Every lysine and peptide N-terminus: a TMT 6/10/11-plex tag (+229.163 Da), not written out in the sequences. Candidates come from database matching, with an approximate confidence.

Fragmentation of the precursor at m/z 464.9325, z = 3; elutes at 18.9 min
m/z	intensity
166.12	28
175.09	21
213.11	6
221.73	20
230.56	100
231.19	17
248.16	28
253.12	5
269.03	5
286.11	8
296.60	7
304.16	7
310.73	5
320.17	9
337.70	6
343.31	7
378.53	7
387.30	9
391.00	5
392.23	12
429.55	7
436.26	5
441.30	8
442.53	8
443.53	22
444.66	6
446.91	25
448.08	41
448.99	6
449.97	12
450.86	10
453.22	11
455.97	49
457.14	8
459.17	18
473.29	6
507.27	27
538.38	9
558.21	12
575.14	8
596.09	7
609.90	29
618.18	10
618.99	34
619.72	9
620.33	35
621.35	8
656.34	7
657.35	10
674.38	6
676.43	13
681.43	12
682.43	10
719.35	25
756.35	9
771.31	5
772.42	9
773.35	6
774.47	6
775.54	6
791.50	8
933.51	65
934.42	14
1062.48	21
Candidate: NYIVVDERR
Probability correct: 99%
Formula: C58[13C]4H102N17[15N]O18
Monoisotopic mass: 1391.7724 Da
Error: +2.3 ppm
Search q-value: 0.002
Source protein: Unconventional myosin-XVIIIa (MYO18A, Q92614)
Location: 1139-1147
Species: Homo sapiens
Neutral mass: 1391.776 Da
Labelled peaks: y(1) 175.09 | y(2)^2 166.12 | y(3)^2 230.56 | y(4) 575.14 | y(5) 674.38 | y(5)^2 337.70 | y(6)^2 387.30 | b(2) 507.27 | b(3) 620.33 | b(4) 719.35 | b(6) 933.51 | b(7) 1062.48 | b(8)^2 609.90 | y(4)-NH3 558.21 | y(5)-H2O 656.34 | y(5)-NH3 657.35 | y(6)-NH3 756.35 | precursor-H2O^3 459.17 | b(3) isotope 621.35 | b(6) isotope 934.42

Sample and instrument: Sample source (organism): Homo sapiens. For digestion, trypsin was used. Instrument: Orbitrap Fusion Lumos, CID. Fragments were measured at unit resolution, so match them within 0.5 m/z.